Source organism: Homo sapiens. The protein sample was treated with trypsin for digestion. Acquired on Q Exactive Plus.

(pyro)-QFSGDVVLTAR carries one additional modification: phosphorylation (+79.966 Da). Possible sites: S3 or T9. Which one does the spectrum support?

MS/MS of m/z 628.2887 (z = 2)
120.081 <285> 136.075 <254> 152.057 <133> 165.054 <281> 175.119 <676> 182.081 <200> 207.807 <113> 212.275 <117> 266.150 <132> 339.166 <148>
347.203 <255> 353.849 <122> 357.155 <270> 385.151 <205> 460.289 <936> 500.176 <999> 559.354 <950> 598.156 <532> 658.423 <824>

site: S3 | peptide: (pyro)-QFS(ph)GDVVLTAR. Agreement with y4 at 460.289, y5 at 559.354 and y6 at 658.423 is found for S3 but not for T9.

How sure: 99%
Interpreted peaks:
  175.119 y1
  347.203 y3
  460.289 y4
  559.354 y5
  658.423 y6
  598.156 b5
  385.151 b4-H3PO4
  500.176 b5-H3PO4
  120.081 imm. F